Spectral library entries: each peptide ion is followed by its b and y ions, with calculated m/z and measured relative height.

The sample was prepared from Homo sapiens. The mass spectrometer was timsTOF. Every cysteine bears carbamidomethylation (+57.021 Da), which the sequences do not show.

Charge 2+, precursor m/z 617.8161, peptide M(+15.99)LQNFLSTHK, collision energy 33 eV
846.45 <1000>(y7) 503.23 <650>(b4) 472.25 <616>(y4) 951.46 <463>(b8)
650.30 <412>(b5) 261.13 <390>(b2) 763.38 <328>(b6) 1087.59 <181>(y9)

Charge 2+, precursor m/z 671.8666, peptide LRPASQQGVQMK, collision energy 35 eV
406.21 <1000>(y3) 1065.58 <900>(b10) 781.43 <878>(b7) 562.30 <811>(y5)
278.15 <800>(y2) 1073.54 <589>(y10) 690.36 <500>(y6) 838.45 <467>(b8)
937.52 <444>(b9) 1196.62 <444>(b11)

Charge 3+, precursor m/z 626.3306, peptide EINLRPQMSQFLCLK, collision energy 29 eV
729.38 <1000>(b12(2+)) 513.76 <836>(y8(2+)) 626.36 <817>(b5) 874.47 <767>(y14(2+))
760.91 <736>(y12(2+)) 851.47 <698>(b7) 260.20 <648>(y2) 626.31 <616>(y10(2+))
704.37 <604>(y11(2+)) 808.44 <591>(y6) 533.31 <585>(y4) 243.13 <572>(b2)
470.26 <528>(b4) 680.38 <484>(y5) 420.23 <390>(y3) 817.93 <327>(y13(2+))
1026.51 <321>(y8) 895.47 <251>(y7) 809.40 <126>(b13(2+))

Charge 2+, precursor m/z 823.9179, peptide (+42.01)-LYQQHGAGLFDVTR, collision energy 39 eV
878.47 <1000>(y8) 935.49 <1000>(y9) 447.22 <536>(b3) 1072.55 <300>(y10)
1272.60 <243>(b11)

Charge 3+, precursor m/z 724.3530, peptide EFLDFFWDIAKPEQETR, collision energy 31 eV
760.38 <1000>(y12(2+)) 947.97 <854>(y15(2+)) 593.81 <791>(y10(2+)) 536.29 <712>(y9(2+))
686.85 <613>(y11(2+)) 267.14 <602>(y4(2+)) 444.23 <602>(y7(2+)) 891.43 <597>(y14(2+))
277.12 <560>(b2) 759.36 <534>(y6) 505.23 <492>(b4) 276.17 <471>(y2)
533.27 <414>(y4) 958.50 <403>(y8) 833.91 <356>(y13(2+)) 948.45 <304>(b15(2+))
1186.61 <283>(y10) 1071.58 <215>(y9) 799.37 <183>(b6) 887.46 <167>(y7)
662.31 <126>(y5)

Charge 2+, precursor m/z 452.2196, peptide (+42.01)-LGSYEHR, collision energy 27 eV
604.28 <1000>(y4) 441.22 <158>(y3) 312.18 <148>(y2) 748.34 <14>(y6)
463.22 <14>(b4) 592.26 <13>(b5)

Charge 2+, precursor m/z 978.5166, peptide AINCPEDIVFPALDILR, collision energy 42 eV
944.56 <1000>(y8) 797.49 <769>(y7) 459.20 <653>(b4) 401.29 <483>(y3)
299.17 <471>(b3) 685.30 <471>(b6) 516.31 <401>(y4) 1012.48 <397>(b9)
556.25 <335>(b5) 1256.60 <306>(b11) 800.32 <298>(b7) 1440.72 <293>(b13)
629.40 <289>(y5) 288.20 <273>(y2) 1159.55 <256>(b10) 1555.75 <223>(b14)
913.41 <186>(b8) 1156.71 <182>(y10) 1271.74 <174>(y11) 1327.64 <149>(b12)
700.44 <136>(y6) 1497.83 <136>(y13) 1043.62 <124>(y9)

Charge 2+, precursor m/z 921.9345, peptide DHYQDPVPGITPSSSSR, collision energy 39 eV
416.16 <1000>(b3) 834.43 <947>(y8) 620.30 <933>(y6) 659.24 <840>(b5)
855.36 <560>(b7) 1184.63 <467>(y12) 988.51 <413>(y10)

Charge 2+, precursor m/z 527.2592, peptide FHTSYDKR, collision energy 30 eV
303.21 <1000>(y2) 285.13 <523>(b2) 386.18 <278>(b3) 581.30 <251>(y4)
879.40 <219>(b7) 769.38 <202>(y6) 668.34 <178>(y5) 751.30 <108>(b6)

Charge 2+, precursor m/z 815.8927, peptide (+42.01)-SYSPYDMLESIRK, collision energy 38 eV
303.21 <1000>(y2) 293.11 <567>(b2) 503.33 <502>(y4) 745.46 <447>(y6)
1154.59 <318>(y9) 991.52 <313>(y8) 380.15 <258>(b3) 416.30 <258>(y3)
632.37 <240>(y5) 1338.67 <240>(y11) 876.50 <221>(y7) 640.26 <171>(b5)
755.29 <166>(b6) 886.33 <138>(b7) 1251.64 <134>(y10)

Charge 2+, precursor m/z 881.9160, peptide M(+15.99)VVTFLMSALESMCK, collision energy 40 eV
1109.57 <1000>(b10) 1056.45 <765>(y9) 525.22 <645>(y4) 1516.72 <621>(y13)
346.18 <590>(b3) 1417.65 <560>(y12) 654.26 <524>(y5) 307.14 <518>(y2)
925.41 <452>(y8) 247.11 <434>(b2) 1169.54 <434>(y10) 438.18 <410>(y3)
996.49 <313>(b9) 707.38 <307>(b6) 925.45 <301>(b8) 838.38 <289>(y7)
1316.60 <283>(y11) 594.30 <247>(b5) 447.23 <235>(b4) 767.34 <139>(y6)

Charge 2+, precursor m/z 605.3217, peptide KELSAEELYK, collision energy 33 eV
310.18 <1000>(y2) 552.30 <936>(y4) 529.30 <681>(b5) 258.14 <575>(b2)
681.35 <495>(y5) 900.47 <410>(b8) 423.26 <404>(y3) 1081.54 <346>(y9)
752.38 <335>(y6) 787.38 <330>(b7) 839.41 <309>(y7) 952.50 <277>(y8)
1063.53 <245>(b9) 371.23 <234>(b3) 658.34 <229>(b6)

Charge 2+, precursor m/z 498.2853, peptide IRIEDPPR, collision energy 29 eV
627.35 <1000>(b5) 369.22 <589>(y3) 272.17 <86>(y2) 512.32 <81>(b4)
821.45 <64>(b7) 484.25 <41>(y4) 613.29 <38>(y5) 724.40 <37>(b6)
726.38 <36>(y6) 270.19 <17>(b2)

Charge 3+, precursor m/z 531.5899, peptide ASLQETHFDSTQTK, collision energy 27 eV
661.30 <1000>(y11(2+)) 717.85 <817>(y12(2+)) 761.36 <597>(y13(2+)) 272.16 <346>(b3)
1193.54 <332>(y10) 457.72 <290>(b8(2+)) 826.39 <280>(y7) 673.30 <257>(b12(2+))
597.28 <255>(y10(2+)) 532.75 <225>(y9(2+)) 477.27 <218>(y4) 482.23 <191>(y8(2+))
400.22 <181>(b4) 248.16 <176>(y2) 564.30 <149>(y5) 679.33 <149>(y6)
1321.60 <146>(y11) 340.17 <139>(y6(2+)) 767.37 <129>(b7) 1064.50 <129>(y9)
515.24 <89>(b9(2+)) 1434.69 <82>(y12) 963.45 <54>(y8)